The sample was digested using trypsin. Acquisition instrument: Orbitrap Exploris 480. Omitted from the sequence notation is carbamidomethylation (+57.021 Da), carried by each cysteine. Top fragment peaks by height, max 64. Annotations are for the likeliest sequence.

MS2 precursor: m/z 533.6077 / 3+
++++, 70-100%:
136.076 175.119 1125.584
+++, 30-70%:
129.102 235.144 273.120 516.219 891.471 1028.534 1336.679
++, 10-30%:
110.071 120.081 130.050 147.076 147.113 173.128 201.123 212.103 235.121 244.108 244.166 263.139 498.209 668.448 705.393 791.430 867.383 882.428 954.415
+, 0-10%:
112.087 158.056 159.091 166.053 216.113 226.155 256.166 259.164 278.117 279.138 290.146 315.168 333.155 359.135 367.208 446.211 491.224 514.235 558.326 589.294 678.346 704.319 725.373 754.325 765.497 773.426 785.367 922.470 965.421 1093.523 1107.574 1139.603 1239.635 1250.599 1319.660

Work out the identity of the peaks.
147.113 y1, 244.166 y2, 558.326 y5, 705.393 y6, 891.471 y7, 1028.534 y8, 1125.584 y9, 1239.635 y10, 1336.679 y11, 263.139 b2, 129.102 y1-H2O, 226.155 y2-H2O, 1107.574 y9-H2O, 1319.660 y11-NH3, 235.144 a2, 212.103 int. PN, 235.121 int. PH, 315.168 int. GEK, 110.071 immonium H, 120.081 immonium F, 136.076 immonium Y, 159.091 immonium W

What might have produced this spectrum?
  YVPNPHWFGEKPK (almost certain, 99%)

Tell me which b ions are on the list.
b2.

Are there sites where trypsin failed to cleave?
None present.

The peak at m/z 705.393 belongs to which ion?
m/z 705.393: y6, the last 6 residues (FGEKPK), charge 1+.

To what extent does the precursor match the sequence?
Compared with the calculated m/z (533.6087), the error amounts to -1.8 ppm.